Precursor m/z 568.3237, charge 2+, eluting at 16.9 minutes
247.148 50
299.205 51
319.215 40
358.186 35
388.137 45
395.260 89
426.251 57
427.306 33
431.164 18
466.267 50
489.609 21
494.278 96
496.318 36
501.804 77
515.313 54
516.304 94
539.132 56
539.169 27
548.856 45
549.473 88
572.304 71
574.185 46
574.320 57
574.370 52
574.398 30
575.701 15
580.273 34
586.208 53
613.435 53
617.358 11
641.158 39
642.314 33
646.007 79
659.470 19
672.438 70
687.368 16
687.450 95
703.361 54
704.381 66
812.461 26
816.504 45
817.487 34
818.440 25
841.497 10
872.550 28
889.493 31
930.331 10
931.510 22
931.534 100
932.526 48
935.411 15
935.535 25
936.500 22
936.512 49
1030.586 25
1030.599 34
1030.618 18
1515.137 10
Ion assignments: 427.31 [b4], 466.27 [b8 2+], 574.37 [b5], 687.45 [b6], 816.50 [b7], 931.53 [b8], 936.50 [y8], 1030.60 [b9]
Best candidate: AKKVFIEDVS
How sure: 99%
Modified residues: none; Molecular formula: C52H86N12O16; Calculated mass: 1134.6285 Da; Precursor mass error: +3.8 ppm; Intensity explained: 17%; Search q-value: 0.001; Source protein: Argininosuccinate synthase (Ass1, P16460); Protein positions: 56-65; Species: Mus musculus

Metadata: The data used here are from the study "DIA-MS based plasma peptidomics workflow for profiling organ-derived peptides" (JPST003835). The sample was obtained from Mus musculus. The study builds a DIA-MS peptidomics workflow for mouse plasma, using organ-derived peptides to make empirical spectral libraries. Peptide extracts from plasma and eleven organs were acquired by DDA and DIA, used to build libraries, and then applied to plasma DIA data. Experimental condition: material: liver; extract: endogenous peptide extract. The analysis was done without digesting the sample with a protease. Instrument | timsTOF HT.